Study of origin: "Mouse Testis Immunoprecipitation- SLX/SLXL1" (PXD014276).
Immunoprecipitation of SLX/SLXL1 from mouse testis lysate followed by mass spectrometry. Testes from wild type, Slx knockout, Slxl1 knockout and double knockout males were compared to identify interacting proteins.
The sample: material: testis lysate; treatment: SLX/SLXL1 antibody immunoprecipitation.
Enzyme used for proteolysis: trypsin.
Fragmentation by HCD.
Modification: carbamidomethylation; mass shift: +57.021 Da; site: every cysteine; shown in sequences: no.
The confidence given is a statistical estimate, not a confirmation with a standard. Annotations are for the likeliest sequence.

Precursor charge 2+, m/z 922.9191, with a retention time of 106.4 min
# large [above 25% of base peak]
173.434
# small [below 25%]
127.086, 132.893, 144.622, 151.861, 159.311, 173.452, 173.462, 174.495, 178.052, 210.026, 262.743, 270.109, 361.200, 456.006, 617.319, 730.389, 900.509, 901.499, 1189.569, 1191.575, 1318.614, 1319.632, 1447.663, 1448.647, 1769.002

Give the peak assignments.
y2	361.200
y4	617.319
y5	730.389
y7	900.509
y9	1189.569
y10	1318.614
y11	1447.663
b3	270.109
a2	127.086

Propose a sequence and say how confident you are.
GPDQEECEGLLQQWR
Estimated confidence: firm

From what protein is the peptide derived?
Protein angel homolog 1 (Angel1, Q8VCU0), residues 51 to 65.

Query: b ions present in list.
b3.

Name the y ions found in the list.
y2, y4, y5, y7, y9, y10 and y11.

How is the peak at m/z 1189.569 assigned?
The peak at m/z 1189.569 comes from y9, that is, the last 9 residues (CEGLLQQWR), charge 1+.